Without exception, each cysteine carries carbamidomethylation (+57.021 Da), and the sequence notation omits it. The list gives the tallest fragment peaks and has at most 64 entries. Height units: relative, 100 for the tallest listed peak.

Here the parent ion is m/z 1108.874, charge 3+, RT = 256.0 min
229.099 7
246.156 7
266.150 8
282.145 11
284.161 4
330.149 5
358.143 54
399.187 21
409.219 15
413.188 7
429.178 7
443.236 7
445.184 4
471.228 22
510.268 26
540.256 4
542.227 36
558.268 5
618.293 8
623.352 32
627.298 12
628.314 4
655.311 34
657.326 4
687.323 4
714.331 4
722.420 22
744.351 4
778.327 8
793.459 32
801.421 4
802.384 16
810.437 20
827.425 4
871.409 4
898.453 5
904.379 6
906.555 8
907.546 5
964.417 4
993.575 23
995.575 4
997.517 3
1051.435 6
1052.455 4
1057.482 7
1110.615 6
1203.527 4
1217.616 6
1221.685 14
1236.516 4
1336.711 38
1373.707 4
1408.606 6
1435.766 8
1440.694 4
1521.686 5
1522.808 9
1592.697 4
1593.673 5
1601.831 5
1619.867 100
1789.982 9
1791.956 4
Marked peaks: 1619.867 y15, 358.143 int(PME), 1336.711 y12, 542.227 b5, 655.311 b6, 793.459 y7, 623.352 y5, 510.268 y4, 993.575 y9, 722.420 y6, 471.228 int(PMEL), 399.187 int(PSVD), 810.437 y15++, 802.384 b7, 409.219 y3, 1221.685 y11, 627.298 int(PSVDLD), 282.145 b3, 1522.808 y14, 1789.982 y17, 618.293 int(PMELF), 1435.766 y13, 778.327 int(PMELFC), 266.150 int(PSV-H2O), 429.178 int(APME), 413.188 b4, 246.156 y2, 229.099 int(PM), 284.161 int(PSV)
Ranking:
1) [Acetyl]-AAPMELFCWSGGWGLPSVDLDSLAVLTYAR - 99%
Modifications: acetylation on the N-terminus
Calculated mass: 3323.5995 Da
Explained intensity: 79%
Cleavages seen: 18 of 29
Protein: Metaxin-1 (MTX1, Q13505)
Precursor neutral mass: 3323.600 Da
Order not shown by the fragments: A1-P3, C8-W13, G14-L15, L20-D21, S22-L23, A29-R30

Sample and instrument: The sample comes from Homo sapiens. Sample conditions: material: high-grade serous ovarian tumour tissue; clinical group: high-grade serous ovarian cancer. Ion dissociation was performed by HCD.